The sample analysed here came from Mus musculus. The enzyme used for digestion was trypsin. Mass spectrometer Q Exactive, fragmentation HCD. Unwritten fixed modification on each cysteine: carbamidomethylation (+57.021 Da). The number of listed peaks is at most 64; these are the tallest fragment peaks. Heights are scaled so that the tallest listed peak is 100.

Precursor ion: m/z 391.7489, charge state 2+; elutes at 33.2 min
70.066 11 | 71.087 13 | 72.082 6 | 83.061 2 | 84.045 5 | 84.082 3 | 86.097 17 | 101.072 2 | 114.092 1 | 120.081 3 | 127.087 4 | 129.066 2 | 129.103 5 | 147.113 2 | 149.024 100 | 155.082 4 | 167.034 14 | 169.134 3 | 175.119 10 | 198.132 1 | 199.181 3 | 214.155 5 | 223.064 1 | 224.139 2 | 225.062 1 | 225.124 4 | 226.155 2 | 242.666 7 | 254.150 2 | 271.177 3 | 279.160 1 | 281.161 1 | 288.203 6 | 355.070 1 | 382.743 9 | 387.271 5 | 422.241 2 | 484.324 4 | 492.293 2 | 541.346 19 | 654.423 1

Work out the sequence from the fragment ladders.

Precursor record: m/z 391.7489 | charge 2+ | neutral mass 781.483 Da.

y ions read from the C-terminal end; the starting point is water plus a proton (19.018):
y1 175.119: +156.101 = R
y2 288.203: +113.084 = L/I
y3 387.271: +99.068 = V
y4 484.324: +97.053 = P
y5 541.346: +57.022 = G
Interval from the last y ion to the full peptide (MH+): 241.14 = tentatively L/I + Q, order unknown

Partial sequence: [241.14 Da]GPVLR. L = Leu or Ile.

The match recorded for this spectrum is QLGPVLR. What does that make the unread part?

241.14 Da is QL, whose residues add up to 241.143.
Calculated mass 781.481 Da; observed 781.483 Da.

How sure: almost certain, 99%
Assigned peaks: 70.07 = immonium P | 72.08 = immonium V | 84.05 = immonium Q-NH3 | 86.10 = immonium L/I | 101.07 = a1 | 175.12 = y1 | 214.16 = a2 | 224.14 = b2-H2O | 225.12 = b2-NH3 | 242.67 = y4²⁺ | 254.15 = internal GPV | 271.18 = y5²⁺ | 281.16 = b3-H2O | 288.20 = y2 | 382.74 = p-H2O²⁺ | 387.27 = y3 | 484.32 = y4 | 541.35 = y5